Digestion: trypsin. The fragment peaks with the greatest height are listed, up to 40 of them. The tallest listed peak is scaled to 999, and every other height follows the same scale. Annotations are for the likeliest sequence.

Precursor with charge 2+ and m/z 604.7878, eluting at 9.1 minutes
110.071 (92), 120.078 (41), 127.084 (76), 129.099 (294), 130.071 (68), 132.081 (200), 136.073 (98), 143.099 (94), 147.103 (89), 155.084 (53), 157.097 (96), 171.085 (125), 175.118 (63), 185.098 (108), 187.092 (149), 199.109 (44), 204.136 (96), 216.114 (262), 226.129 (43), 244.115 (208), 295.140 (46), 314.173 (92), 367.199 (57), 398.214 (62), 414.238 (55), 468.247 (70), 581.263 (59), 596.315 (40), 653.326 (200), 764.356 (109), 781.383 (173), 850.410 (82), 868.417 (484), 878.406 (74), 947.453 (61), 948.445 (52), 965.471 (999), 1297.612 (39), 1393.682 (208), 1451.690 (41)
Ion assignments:
- y2 +GK, 204.136
- y3 +Y, 367.199
- y4 +T, 468.247
- y6 +GQ, 653.326
- y7 +Q, 781.383
- y8 +S, 868.417
- y9 +P, 965.471
- y7-NH3, 764.356
- y8-H2O, 850.410
- y9-H2O, 947.453
- y9-NH3, 948.445
- a2, 216.114
- imm. Y, 136.073
Candidate peptides:
- GWPSQGQTYGK	99%
Modifications: none
Share of listed intensity explained: 52%
Bond coverage: 7 of 10
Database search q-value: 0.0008
Order taken from the database: G1-W2, G6-Q7, G10-K11